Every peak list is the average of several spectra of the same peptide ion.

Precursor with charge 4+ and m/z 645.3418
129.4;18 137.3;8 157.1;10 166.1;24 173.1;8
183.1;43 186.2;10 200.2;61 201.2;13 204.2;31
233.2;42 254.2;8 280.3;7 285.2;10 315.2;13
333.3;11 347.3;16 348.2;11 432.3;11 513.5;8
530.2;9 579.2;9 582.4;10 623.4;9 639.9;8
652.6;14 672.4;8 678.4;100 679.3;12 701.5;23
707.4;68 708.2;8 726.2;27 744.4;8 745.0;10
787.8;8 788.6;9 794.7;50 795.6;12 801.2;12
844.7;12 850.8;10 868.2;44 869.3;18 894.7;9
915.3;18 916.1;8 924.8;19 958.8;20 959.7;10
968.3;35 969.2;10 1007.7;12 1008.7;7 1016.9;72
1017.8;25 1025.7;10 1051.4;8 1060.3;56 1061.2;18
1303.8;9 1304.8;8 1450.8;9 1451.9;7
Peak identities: 204.2 y2 +GK | 333.3 y3 +E | 432.3 y4 +V | 1025.7 y9 | 513.5 y9^2 | 1303.8 y11 +YD | 652.6 y11^2 | 1450.8 y12 +F | 726.2 y12^2 | 794.7 y13^2 +H | 868.2 y14^2 +F | 579.2 y14^3 | 924.8 y15^2 +L | 968.3 y16^2 +S | 1016.9 y17^2 +P | 678.4 y17^3 | 1060.3 y18^2 +S | 707.4 y18^3 | 745.0 y19^3 +L | 200.2 b2 +AQ | 347.3 b3 +F | 186.2 y2-18 | 315.2 y3-18 | 639.9 y16-18^3 | 1051.4 y18-18^2 | 183.1 b2-17 | 530.2 y13^3 or b5-17 | 1007.7 y9-18 or y17-18^2 | 1304.8 y11 13C | 1451.9 y12 13C
What it could be:
  AQFLSPSLFHFYDRPLNIVEGK	very strong, 99%
Monoisotopic mass: 2577.3380 Da
Matched intensity: 64%

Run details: Organism of origin: Zea mays. The technique used to fragment the peptides was HCD. Low-resolution MS/MS; allow 0.5 m/z on fragment masses.